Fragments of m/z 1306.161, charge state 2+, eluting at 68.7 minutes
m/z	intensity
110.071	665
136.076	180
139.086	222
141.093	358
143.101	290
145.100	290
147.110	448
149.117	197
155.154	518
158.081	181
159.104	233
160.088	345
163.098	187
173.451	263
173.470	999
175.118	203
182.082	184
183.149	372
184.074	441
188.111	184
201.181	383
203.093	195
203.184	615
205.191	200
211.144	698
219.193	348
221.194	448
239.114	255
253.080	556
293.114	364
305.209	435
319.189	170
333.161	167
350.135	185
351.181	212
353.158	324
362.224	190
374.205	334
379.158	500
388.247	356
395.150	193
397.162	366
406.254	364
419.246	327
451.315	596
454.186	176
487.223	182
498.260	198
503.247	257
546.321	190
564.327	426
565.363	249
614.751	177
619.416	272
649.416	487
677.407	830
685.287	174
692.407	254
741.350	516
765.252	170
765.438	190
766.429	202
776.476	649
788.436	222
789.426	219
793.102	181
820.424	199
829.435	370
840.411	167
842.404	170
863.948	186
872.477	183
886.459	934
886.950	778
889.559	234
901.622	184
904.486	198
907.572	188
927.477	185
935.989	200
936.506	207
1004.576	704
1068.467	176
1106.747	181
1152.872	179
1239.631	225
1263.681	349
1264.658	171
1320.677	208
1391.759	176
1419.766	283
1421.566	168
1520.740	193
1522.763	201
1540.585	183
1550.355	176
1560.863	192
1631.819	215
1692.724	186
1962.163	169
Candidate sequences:
* [+304.2054]-TTGIVLDSGDGVTHNVPIYEGY (firm)
Matched intensity: 33% | Backbone bonds with an ion: 13 of 21 | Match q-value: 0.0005 | Specificity: one end was not made by the enzyme | Stretches of unproven order: T2-G3, S8-D10, T13-H14, P17-G21
Fragment annotation:
imm. H: 110.071
imm. Y: 136.076
y1: 182.082
tag ion: 305.209
y3-H2O: 350.135
int THN: 353.158
int PIY: 374.205
b1: 406.254
int PIYE: 503.247
b3-H2O: 546.321
b3: 564.327
a4: 649.416
b4: 677.407
y6: 741.350
b5: 776.476
b14-H2O++: 820.424
b14++: 829.435
y7: 840.411
b15++: 886.459
b6: 889.559
b16-NH3++: 927.477
b16++: 935.989
b7: 1004.576
b10: 1263.681
b11: 1320.677
a12: 1391.759
b12: 1419.766

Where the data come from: The sample was obtained from Sus scrofa domesticus. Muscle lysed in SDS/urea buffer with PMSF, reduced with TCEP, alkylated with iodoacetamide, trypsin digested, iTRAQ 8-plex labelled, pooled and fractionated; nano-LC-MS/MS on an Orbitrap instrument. The sample: run type: fraction series; strain: Duroc x Landrace x Large White crossbred; material: longissimus dorsi skeletal muscle; multiplexed diets: control (1.31% lysine), lysine deficiency (0.83% lysine), lysine rescue, pooled reference; fraction: 12. Digestion: trypsin. Note that the data were acquired on Orbitrap Fusion with HCD fragmentation.